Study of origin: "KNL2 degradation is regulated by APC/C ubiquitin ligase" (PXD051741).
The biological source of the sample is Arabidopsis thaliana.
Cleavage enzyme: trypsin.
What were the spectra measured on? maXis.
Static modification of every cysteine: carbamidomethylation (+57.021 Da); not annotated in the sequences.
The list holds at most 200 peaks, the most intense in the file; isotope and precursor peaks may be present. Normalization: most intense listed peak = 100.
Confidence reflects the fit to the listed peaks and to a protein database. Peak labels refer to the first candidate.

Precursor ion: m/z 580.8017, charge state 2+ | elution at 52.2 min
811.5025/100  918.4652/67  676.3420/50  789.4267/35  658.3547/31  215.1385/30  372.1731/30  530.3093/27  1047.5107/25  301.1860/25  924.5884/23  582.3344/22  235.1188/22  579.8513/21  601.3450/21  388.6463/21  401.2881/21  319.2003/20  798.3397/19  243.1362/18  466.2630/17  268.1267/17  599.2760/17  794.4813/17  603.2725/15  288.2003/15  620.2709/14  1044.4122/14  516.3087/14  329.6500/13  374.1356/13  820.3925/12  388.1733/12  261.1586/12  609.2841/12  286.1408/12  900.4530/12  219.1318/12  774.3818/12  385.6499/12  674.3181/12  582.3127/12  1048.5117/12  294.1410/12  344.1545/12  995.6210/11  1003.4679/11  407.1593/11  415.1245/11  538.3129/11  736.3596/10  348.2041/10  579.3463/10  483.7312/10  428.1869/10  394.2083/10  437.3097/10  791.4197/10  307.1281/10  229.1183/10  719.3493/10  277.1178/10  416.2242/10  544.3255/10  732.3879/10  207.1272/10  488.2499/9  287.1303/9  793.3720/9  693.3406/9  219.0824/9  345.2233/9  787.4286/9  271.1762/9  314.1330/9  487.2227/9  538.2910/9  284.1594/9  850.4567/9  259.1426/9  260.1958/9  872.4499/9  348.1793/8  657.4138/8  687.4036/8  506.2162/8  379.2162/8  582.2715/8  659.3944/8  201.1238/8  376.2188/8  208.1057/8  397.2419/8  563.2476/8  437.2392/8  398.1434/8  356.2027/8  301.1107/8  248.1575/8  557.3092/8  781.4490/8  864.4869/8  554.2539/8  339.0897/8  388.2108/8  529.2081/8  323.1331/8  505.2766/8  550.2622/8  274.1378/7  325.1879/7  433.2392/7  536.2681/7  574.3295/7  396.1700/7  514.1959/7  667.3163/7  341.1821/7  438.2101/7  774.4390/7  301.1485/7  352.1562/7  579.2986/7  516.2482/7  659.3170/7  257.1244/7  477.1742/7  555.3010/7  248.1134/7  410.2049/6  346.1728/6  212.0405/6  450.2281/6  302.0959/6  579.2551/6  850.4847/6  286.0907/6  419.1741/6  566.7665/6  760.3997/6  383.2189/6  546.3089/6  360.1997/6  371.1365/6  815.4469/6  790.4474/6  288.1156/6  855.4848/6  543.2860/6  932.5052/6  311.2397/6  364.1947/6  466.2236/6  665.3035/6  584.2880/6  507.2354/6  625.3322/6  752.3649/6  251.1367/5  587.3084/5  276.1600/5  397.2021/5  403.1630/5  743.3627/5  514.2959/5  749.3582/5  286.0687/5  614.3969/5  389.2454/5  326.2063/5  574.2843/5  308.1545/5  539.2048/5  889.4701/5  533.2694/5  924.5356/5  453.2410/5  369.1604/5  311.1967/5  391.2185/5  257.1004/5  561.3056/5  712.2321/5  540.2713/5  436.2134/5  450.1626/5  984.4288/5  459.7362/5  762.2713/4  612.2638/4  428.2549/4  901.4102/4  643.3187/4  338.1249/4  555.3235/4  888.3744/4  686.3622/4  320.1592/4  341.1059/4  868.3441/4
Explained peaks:
215.1385,a2
243.1362,b2
271.1762,y2-NH3
288.2003,y2
372.1731,b3
401.2881,y3
403.1630,EIC internal
459.7362,y7 2+
516.3087,y4
659.3170,y5-NH3
676.3420,y5
789.4267,y6
900.4530,y7-H2O
918.4652,y7
1047.5107,y8
1048.5117,y8 13C
First choice: LEEICDLLR
Est. probability: 0.99
Modified residues: only the fixed ones
Elemental formula: C49H85N13O17S
Theoretical neutral mass: 1159.5907 Da
Mass error: -1.6 ppm
Explained intensity: 17%
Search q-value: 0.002
Neutral mass: 1159.589 Da